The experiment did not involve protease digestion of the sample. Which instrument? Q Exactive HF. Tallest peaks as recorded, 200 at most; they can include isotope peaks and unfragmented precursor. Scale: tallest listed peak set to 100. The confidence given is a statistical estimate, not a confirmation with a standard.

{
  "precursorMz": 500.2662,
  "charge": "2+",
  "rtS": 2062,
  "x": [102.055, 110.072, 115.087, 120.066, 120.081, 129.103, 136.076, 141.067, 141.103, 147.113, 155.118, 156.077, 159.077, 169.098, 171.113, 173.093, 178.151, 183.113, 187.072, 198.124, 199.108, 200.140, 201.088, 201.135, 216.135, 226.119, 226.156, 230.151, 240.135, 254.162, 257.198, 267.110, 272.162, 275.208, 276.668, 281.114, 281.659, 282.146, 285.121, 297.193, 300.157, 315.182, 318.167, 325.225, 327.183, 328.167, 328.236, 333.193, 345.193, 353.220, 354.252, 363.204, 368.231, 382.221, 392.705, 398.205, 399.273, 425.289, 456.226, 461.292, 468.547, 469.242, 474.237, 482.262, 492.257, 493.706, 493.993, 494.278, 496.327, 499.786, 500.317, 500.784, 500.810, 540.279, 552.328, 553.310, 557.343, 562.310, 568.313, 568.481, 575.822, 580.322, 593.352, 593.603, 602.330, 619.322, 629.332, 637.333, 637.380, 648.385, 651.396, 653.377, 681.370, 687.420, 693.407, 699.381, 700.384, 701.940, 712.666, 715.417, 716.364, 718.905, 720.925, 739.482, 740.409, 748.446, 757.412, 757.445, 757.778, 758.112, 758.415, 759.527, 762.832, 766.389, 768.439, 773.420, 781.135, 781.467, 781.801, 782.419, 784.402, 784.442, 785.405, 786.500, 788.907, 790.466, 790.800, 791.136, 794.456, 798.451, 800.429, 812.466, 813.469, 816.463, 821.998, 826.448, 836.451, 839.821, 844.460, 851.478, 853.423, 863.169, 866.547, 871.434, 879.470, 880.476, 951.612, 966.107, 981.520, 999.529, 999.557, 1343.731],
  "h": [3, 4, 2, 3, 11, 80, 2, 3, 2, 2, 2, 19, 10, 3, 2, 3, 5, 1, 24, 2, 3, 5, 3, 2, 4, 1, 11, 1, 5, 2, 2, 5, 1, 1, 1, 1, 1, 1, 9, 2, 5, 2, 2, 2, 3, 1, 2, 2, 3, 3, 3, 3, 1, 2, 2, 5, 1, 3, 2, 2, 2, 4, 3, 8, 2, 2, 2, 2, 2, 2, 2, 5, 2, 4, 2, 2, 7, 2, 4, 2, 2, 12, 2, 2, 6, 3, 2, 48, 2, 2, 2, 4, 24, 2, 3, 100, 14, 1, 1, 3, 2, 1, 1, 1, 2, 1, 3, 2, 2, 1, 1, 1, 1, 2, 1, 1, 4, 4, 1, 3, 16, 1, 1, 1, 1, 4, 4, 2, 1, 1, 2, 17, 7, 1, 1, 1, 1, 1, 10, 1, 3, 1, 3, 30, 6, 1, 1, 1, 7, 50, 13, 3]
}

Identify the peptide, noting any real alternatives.
1) KSFPAAIEH	0.99

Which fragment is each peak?
y1 = 156.077 | y2 = 285.121 | y3 = 398.205 | y4 = 469.242 | y5 = 540.279 | y6 = 637.333 | y7 = 784.402 | y7(2+) = 392.705 | y8 = 871.434 | b2 = 216.135 | b3 = 363.204 | b6 = 602.330 | b7 = 715.417 | b8 = 844.460 | y2-H2O = 267.110 | y4-H2O(2+) = 226.119 | y6-H2O = 619.322 | y7-H2O = 766.389 | y8-H2O = 853.423 | b2-H2O = 198.124 | b2-NH3 = 199.108 | b3-H2O = 345.193 | b8-H2O = 826.448 | a7 = 687.420 | a8 = 816.463 | precursor = 999.529 | int(PAA) = 240.135 | int(PAAI) = 353.220 | int(PAAIE) = 482.262 | imm. E = 102.055 | imm. H = 110.072 | imm. F = 120.081 | y7 M+1 = 785.405

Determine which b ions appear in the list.
b2, b3, b6, b7 and b8.